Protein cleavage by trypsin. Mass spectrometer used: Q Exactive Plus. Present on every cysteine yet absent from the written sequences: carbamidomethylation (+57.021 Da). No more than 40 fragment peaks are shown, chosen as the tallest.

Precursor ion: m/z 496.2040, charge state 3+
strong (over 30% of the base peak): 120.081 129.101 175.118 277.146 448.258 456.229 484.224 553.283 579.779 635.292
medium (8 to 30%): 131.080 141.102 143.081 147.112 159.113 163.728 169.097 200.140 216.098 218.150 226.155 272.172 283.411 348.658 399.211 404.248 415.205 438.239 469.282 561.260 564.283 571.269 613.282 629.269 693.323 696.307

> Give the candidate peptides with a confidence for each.
GSRNS(+79.97)PDECSVAK [0.95]

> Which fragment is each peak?
y1 (147.112); y2 (218.150); y3 2+ (159.113); y4 (404.248); y5 (564.283); y6 (693.323); b4 (415.205); y1-H2O (129.101); y2-H2O (200.140); b5-H3PO4 (484.224); b7-H3PO4 (696.307); b7-H3PO4 2+ (348.658)